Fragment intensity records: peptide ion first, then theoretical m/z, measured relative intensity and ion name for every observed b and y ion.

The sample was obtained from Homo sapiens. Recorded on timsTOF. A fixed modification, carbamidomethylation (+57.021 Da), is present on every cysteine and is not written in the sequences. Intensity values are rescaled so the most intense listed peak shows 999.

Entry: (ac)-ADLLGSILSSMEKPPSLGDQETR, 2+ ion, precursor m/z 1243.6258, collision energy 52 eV
• 533.27 ... 414 <y4>
• 825.47 ... 521 <b8>
• 905.43 ... 999 <y8>
• 999.54 ... 485 <b10>
• 1099.54 ... 557 <y10>

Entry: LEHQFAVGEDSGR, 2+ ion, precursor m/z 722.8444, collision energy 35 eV
• 319.17 ... 360 <y3>
• 380.19 ... 647 <b3>
• 434.20 ... 935 <y4>
• 508.25 ... 583 <b4>
• 620.26 ... 735 <y6>
• 655.32 ... 400 <b5>
• 719.33 ... 456 <y7>
• 726.36 ... 687 <b6>
• 790.37 ... 368 <y8>
• 825.43 ... 280 <b7>
• 937.44 ... 999 <y9>
• 1011.49 ... 431 <b9>
• 1065.50 ... 424 <y10>
• 1270.57 ... 384 <b12>

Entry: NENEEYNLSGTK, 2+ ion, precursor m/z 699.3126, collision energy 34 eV
• 248.16 ... 487 <y2>
• 305.18 ... 363 <y3>
• 358.14 ... 993 <b3>
• 392.21 ... 376 <y4>
• 616.22 ... 714 <b5>
• 619.34 ... 999 <y6>
• 782.40 ... 253 <y7>
• 893.33 ... 396 <b7>
• 911.45 ... 422 <y8>
• 1040.49 ... 772 <y9>
• 1154.53 ... 513 <y10>
• 1283.57 ... 474 <y11>